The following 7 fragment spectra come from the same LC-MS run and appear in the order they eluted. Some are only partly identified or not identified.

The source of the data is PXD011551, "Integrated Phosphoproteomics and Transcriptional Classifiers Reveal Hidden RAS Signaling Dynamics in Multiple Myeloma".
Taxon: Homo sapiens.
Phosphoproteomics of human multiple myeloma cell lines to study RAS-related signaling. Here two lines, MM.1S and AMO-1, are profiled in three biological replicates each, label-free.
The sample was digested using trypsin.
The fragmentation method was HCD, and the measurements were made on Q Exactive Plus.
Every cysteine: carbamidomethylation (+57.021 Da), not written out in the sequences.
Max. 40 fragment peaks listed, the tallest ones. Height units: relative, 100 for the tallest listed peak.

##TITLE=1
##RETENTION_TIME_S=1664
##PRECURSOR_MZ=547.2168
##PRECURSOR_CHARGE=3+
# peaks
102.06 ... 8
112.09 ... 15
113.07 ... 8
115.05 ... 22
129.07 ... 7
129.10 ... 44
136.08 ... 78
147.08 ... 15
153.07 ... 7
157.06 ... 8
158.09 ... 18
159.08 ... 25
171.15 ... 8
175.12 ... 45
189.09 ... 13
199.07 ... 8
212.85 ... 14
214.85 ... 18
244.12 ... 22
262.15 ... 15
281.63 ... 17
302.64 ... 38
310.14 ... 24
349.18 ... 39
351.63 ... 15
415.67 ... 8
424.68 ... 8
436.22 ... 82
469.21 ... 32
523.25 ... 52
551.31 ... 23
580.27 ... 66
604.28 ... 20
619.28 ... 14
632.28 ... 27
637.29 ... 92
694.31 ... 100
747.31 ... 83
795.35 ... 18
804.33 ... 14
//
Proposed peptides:
#1 GGS(ph)REYDTGGGSSSSR, 0.99
Monoisotopic mass: 1638.6271 Da | Matched intensity: 75% | Residues whose order the peaks leave open: S3-D7
Marked peaks:
102.06  immonium E
112.09  immonium R-NH3
115.05  b2
136.08  immonium Y
158.09  y1-NH3
159.08  internal TG
175.12  y1
262.15  y2
281.63  y6-H2O++
310.14  y7-H2O++
349.18  y3
424.68  b8-H3PO4++
436.22  y4
469.21  b5-H3PO4
523.25  y5
580.27  y6
619.28  y7-H2O
632.28  b6-H3PO4
637.29  y7
694.31  y8
747.31  b7-H3PO4
795.35  y9

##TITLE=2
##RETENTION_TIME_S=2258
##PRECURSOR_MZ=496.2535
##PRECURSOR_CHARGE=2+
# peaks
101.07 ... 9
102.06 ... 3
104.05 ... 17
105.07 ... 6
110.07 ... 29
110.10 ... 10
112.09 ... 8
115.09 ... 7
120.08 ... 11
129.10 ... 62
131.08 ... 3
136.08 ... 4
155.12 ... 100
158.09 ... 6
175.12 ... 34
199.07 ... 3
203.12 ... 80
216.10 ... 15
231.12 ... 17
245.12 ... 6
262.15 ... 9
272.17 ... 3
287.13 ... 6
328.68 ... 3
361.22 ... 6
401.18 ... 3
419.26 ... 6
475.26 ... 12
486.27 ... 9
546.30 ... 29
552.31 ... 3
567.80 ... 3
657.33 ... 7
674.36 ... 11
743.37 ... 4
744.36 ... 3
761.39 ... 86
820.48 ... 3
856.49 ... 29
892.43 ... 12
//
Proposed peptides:
#1 MVSQNKER, 0.98
Monoisotopic mass: 990.4917 Da | Matched intensity: 50% | Residues whose order the peaks leave open: M1-V2, N5-E7
Marked peaks:
101.07  immonium Q
102.06  immonium E
104.05  immonium M
112.09  immonium R-NH3
158.09  y1-NH3
175.12  y1
203.12  a2
216.10  internal SQ
231.12  b2
287.13  y2-NH3
328.68  y5-H2O++
546.30  y4
657.33  y5-NH3
674.36  y5
743.37  y6-H2O
744.36  y6-NH3
761.39  y6

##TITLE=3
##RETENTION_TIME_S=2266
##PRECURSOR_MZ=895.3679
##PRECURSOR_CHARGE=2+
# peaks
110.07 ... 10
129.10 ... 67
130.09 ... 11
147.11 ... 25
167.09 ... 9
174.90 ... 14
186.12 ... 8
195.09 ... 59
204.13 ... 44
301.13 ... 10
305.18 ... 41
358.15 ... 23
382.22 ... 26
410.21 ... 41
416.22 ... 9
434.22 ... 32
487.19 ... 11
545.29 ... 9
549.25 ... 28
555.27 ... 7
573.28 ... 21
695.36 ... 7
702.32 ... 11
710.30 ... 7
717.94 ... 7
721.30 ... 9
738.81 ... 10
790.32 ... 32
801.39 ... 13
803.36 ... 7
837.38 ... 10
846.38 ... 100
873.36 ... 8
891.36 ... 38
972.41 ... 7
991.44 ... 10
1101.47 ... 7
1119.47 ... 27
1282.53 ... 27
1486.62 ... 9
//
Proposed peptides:
#1 SKGHYEVTGS(ph)DDETGK, 0.90
#2 SKGHYEVT(ph)GSDDETGK, 0.10
Monoisotopic mass: 1788.7204 Da | Matched intensity: 89% | Residues whose order the peaks leave open: S1-H4, T8-D11
Marked peaks for the first candidate:
110.07  immonium H
129.10  y1-H2O
130.09  y1-NH3
147.11  y1
167.09  internal GH-CO
186.12  y2-H2O
195.09  internal GH
204.13  y2
301.13  internal HY
305.18  y3
358.15  internal GHY
382.22  a4
410.21  b4
416.22  y4-H2O
434.22  y4
487.19  internal GHYE
545.29  a5
549.25  y5
555.27  b5-H2O
573.28  b5
702.32  b6
710.30  y13-H3PO4++
738.81  y14-H3PO4++
790.32  y8-H3PO4
801.39  b7
846.38  p-H3PO4++
891.36  y9-H3PO4
1119.47  y11-H3PO4
1282.53  y12-H3PO4

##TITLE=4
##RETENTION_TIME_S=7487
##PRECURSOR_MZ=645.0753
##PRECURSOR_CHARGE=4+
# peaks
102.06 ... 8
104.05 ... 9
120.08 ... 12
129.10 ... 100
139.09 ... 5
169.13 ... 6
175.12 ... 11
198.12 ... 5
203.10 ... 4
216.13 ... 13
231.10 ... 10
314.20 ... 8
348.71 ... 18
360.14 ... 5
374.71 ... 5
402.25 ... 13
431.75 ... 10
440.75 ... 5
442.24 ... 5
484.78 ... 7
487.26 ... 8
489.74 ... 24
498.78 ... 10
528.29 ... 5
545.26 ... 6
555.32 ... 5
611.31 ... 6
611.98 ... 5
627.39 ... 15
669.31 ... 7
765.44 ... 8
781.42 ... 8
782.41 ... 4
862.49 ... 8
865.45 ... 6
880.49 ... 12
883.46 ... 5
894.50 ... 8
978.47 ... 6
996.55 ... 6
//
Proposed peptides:
#1 SKSERPPTILMTEEPSS(ph)PKGAVR, 0.98
Monoisotopic mass: 2576.2670 Da | Matched intensity: 52% | Residues whose order the peaks leave open: S1-K2, S3-P7, T12-E14, P15-S17, P18-K19, G20-V22
Marked peaks:
102.06  immonium E
104.05  immonium M
175.12  y1
198.12  b2-H2O
203.10  internal TE-CO
216.13  b2
231.10  internal TE
314.20  y6++
348.71  y7-H3PO4++
360.14  internal TEE
402.25  y4
440.75  y9-H3PO4++
442.24  b8++
489.74  y9++
498.78  b9++
545.26  y10-H2O++
555.32  b10++
627.39  y6
669.31  y12++
782.41  b7
865.45  b8-H2O
880.49  y9-H3PO4
883.46  b8
978.47  y9
996.55  b9

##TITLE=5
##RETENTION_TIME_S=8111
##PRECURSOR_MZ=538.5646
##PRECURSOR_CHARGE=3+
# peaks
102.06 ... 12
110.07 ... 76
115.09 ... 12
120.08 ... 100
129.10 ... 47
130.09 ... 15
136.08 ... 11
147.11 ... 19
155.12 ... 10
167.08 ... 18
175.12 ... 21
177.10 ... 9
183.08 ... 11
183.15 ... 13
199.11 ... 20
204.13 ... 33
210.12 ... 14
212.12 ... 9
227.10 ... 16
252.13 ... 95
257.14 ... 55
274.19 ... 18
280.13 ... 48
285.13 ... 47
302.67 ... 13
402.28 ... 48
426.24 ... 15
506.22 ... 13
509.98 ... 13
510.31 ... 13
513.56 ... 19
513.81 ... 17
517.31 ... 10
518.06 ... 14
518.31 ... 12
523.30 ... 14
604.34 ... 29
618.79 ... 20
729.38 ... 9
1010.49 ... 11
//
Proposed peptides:
#1 (ac)-AS(ph)PPESDGFSDVRK, 0.99
Monoisotopic mass: 1612.6770 Da | Matched intensity: 40% | Residues whose order the peaks leave open: A1-P3, P4-E5, S6-F9, V12-R13
Marked peaks:
102.06  immonium E
120.08  immonium F
129.10  y1-H2O
130.09  y1-NH3
147.11  y1
183.08  b2-H3PO4
280.13  b3-H3PO4
302.67  y5++
402.28  y3
506.22  b5-H3PO4
517.31  y4
604.34  y5
618.79  y11++
1010.49  y9

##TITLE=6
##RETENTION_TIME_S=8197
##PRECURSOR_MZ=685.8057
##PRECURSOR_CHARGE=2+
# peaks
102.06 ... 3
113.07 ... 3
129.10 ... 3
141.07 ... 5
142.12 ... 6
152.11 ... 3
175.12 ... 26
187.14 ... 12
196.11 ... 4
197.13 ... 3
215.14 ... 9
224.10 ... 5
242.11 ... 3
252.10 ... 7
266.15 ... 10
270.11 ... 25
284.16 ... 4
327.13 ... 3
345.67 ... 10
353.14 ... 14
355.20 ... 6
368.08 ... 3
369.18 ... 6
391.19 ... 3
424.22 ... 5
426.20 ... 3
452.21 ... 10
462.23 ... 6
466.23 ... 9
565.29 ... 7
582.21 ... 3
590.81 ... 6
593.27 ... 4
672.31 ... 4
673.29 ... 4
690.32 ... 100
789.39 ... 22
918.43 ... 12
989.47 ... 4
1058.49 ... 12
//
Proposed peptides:
#1 LTS(ph)AEVPMATDR, 0.98
Monoisotopic mass: 1369.5949 Da | Matched intensity: 64% | Residues whose order the peaks leave open: L1-T2, T10-D11
Marked peaks:
102.06  immonium E
175.12  y1
187.14  a2
197.13  b2-H2O
215.14  b2
284.16  b3-H3PO4
345.67  y6++
355.20  b4-H3PO4
368.08  internal S(ph)AE
391.19  y3
462.23  y4
582.21  b5
593.27  y5
672.31  y6-H2O
673.29  y6-NH3
690.32  y6
789.39  y7
918.43  y8
989.47  y9
1058.49  y10-H3PO4

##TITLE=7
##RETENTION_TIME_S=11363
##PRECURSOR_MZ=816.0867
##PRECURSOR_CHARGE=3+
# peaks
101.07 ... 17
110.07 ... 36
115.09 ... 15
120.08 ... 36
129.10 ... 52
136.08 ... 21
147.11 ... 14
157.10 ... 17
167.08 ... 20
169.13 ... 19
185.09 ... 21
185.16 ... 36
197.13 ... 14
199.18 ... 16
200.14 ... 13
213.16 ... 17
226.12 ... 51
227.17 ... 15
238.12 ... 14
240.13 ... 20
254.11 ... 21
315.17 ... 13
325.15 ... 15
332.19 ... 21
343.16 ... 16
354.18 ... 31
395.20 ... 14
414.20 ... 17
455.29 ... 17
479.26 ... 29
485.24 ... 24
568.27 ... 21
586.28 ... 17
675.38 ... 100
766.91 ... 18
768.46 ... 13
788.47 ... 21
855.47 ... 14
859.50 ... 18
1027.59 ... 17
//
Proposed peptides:
#1 VLPSSAAATPQQTS(ph)PAALPVFNAK, 0.65
#2 VLPSSAAATPQQT(ph)SPAALPVFNAK, 0.10
#3 VLPSSAAAT(ph)PQQTSPAALPVFNAK, 0.05
Marked peaks for the first candidate:
101.07  immonium Q
120.08  immonium F
129.10  y1-H2O
147.11  y1
185.16  a2
200.14  y2-H2O
213.16  b2
240.13  y4++
315.17  y3-NH3
332.19  y3
343.16  internal PSSA
354.18  internal PQQ
414.20  internal PSSAA
479.26  y4
485.24  internal PSSAAA
675.38  y6
788.47  y7
859.50  y8
1027.59  y10